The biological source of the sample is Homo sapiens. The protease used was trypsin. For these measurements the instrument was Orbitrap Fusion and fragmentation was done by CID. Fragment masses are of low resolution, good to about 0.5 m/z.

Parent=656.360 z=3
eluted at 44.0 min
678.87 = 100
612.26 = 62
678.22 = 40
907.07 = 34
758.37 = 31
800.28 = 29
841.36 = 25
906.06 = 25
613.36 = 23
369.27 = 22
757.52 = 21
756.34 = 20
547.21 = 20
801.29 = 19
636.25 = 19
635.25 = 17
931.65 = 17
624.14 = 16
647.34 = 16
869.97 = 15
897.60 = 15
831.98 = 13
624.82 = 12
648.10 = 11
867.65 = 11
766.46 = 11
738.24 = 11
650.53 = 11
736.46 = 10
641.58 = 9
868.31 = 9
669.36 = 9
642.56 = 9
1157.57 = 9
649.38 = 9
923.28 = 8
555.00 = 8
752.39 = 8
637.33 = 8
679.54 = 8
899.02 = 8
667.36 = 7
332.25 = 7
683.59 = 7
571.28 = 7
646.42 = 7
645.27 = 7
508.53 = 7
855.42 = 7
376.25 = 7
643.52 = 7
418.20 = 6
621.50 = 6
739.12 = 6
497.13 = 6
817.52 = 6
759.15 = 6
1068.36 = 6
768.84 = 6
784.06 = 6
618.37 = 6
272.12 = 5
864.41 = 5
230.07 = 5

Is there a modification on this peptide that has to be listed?
Yes, this peptide has a TMT 6/10/11-plex tag on the N-terminus.

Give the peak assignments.
272.12 -> y2, 369.27 -> y3, 752.39 -> y6, 678.22 -> y12(2+), 841.36 -> y15(2+), 497.13 -> b3, 612.26 -> b4, 669.36 -> b5, 756.34 -> b6, 800.28 -> b13(2+), 635.25 -> y5-18, 636.25 -> y5-17, 831.98 -> y15-18(2+), 613.36 -> b4+i, 637.33 -> y5-17+i

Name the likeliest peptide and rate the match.
* (+229.16)-GPLDGSPYAQVQRPPR 99%

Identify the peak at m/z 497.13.
mz=497.13; ion=b3; description=the first 3 residues (GPL), charge 1+